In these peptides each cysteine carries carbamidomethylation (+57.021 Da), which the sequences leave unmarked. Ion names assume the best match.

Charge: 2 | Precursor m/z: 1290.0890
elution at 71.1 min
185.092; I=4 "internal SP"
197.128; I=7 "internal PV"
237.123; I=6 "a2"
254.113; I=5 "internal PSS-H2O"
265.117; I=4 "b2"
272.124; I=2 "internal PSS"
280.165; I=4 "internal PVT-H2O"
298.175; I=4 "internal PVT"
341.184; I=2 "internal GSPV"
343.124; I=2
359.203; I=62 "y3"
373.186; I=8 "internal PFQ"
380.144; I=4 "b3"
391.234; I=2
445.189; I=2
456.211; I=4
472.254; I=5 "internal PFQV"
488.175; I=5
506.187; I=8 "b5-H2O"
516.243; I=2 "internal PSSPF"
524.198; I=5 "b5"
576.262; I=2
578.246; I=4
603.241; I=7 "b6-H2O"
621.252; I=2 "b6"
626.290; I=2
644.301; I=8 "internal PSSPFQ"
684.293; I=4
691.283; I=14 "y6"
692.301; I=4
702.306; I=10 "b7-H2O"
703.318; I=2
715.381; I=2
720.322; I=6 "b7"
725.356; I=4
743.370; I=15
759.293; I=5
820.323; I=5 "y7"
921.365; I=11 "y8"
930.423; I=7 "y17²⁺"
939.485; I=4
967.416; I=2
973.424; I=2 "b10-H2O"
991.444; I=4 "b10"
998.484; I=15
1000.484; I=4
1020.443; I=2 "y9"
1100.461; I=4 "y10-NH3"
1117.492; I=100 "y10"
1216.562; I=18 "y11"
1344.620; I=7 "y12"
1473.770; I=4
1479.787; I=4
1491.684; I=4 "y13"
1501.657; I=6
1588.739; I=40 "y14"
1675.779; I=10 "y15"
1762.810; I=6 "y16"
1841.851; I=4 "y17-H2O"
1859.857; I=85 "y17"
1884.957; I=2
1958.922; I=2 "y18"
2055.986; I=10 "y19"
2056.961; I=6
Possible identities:
#1 TYDGSPVPSSPFQVPVTEGCDPSR - 0.99
Mods: only the fixed ones
Elemental formula: C111H167N29O40S
Theoretical neutral mass: 2578.1646 Da
Protein match: Filamin-A (FLNA, P21333)
Neutral mass: 2578.163 Da

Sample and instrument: Species: Homo sapiens. The sample: clinical group: rheumatoid arthritis; material: CD56+ NK cells; method: LC-MS/MS Q Exactive. Fragmentation was done with HCD.